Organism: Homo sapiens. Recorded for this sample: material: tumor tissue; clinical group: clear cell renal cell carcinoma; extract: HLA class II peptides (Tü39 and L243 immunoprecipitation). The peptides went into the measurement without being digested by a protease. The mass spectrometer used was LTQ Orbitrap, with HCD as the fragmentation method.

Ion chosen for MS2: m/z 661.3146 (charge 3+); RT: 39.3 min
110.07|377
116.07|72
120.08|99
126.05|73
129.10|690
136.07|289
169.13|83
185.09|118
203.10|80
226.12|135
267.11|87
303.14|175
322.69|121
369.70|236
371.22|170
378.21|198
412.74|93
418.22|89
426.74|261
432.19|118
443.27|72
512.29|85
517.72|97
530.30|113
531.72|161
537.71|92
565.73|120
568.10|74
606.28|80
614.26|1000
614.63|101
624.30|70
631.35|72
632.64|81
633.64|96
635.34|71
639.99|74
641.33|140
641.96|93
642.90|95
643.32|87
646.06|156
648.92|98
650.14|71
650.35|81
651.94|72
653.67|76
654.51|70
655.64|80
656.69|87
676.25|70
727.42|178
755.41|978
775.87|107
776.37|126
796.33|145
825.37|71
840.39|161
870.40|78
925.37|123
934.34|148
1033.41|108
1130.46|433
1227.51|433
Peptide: SRAKSPQPPVEEEDEHF (confident, 99%)
Modifications: none
Formula: C85H128N24O31
Calculated monoisotopic mass: 1980.9177 Da
Cleavages seen: 8 of 16
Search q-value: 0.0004
Protein match: Heterogeneous nuclear ribonucleoprotein U (HNRNPU, Q00839)
Protein positions: 267-283
Taxon: Homo sapiens
Annotation:
mz,ion
303.14,y2
432.19,y3
934.34,y7
1033.41,y8
1130.46,y9
565.73,y9 2+
1227.51,y10
614.26,y10 2+
443.27,b4
530.30,b5
755.41,b7
378.21,b7 2+
426.74,b8 2+
775.87,b14 2+
840.39,b15 2+
825.37,y14-H2O 2+
512.29,b5-H2O
369.70,b7-NH3 2+
418.22,b8-NH3 2+
727.42,a7
655.64,prec-NH3 3+
185.09,internal-SP
226.12,internal-PQ
267.11,internal-EH
110.07,H immonium
120.08,F immonium
776.37,b14 2+ M+1